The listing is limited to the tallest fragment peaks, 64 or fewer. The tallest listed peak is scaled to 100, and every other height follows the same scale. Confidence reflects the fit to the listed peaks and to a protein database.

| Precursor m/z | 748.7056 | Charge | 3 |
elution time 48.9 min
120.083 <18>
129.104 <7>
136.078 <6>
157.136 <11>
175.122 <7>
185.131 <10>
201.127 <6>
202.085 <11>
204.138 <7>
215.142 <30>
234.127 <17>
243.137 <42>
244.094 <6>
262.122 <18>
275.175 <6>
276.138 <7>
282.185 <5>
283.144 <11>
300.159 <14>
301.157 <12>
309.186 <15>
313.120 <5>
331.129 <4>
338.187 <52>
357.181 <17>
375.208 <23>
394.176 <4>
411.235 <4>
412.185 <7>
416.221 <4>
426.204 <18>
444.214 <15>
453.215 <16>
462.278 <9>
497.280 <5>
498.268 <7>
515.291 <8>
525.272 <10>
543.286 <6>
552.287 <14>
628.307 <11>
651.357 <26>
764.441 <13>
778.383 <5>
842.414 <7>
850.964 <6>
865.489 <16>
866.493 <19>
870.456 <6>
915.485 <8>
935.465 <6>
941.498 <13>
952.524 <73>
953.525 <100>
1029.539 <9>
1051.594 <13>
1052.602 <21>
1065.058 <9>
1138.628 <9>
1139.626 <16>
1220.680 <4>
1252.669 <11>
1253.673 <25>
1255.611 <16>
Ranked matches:
1) NFLWGAAASAPQTEGHSLSN[Deamidated]GK | 65%
Observed mass: 2243.095 Da
Peaks accounted for:
120.083 <18> (imm F)
129.104 <7> (y1-18)
136.078 <6> (n/a)
157.136 <11> (n/a)
175.122 <7> (n/a)
185.131 <10> (n/a)
201.127 <6> (n/a)
202.085 <11> (n/a)
204.138 <7> (y2)
215.142 <30> (n/a)
234.127 <17> (a2)
243.137 <42> (n/a)
244.094 <6> (n/a)
262.122 <18> (b2)
275.175 <6> (n/a)
276.138 <7> (n/a)
282.185 <5> (n/a)
283.144 <11> (n/a)
300.159 <14> (n/a)
301.157 <12> (y3-18)
309.186 <15> (n/a)
313.120 <5> (n/a)
331.129 <4> (n/a)
338.187 <52> (n/a)
357.181 <17> (n/a)
375.208 <23> (b3)
394.176 <4> (n/a)
411.235 <4> (n/a)
412.185 <7> (n/a)
416.221 <4> (n/a)
426.204 <18> (n/a)
444.214 <15> (n/a)
453.215 <16> (n/a)
462.278 <9> (n/a)
497.280 <5> (n/a)
498.268 <7> (n/a)
515.291 <8> (n/a)
525.272 <10> (n/a)
543.286 <6> (n/a)
552.287 <14> (n/a)
628.307 <11> (y12(2+))
651.357 <26> (n/a)
764.441 <13> (n/a)
778.383 <5> (y16(2+))
842.414 <7> (y18(2+))
850.964 <6> (n/a)
865.489 <16> (n/a)
866.493 <19> (n/a)
870.456 <6> (n/a)
915.485 <8> (n/a)
935.465 <6> (n/a)
941.498 <13> (n/a)
952.524 <73> (n/a)
953.525 <100> (n/a)
1029.539 <9> (n/a)
1051.594 <13> (n/a)
1052.602 <21> (n/a)
1065.058 <9> (n/a)
1138.628 <9> (n/a)
1139.626 <16> (n/a)
1220.680 <4> (n/a)
1252.669 <11> (n/a)
1253.673 <25> (n/a)
1255.611 <16> (y12)

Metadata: Experimental condition: material: bacterial cells; medium: meat simulation medium; time: exponential growth phase. Cleaved with trypsin. Run on Q Exactive HF-X, fragmented with HCD.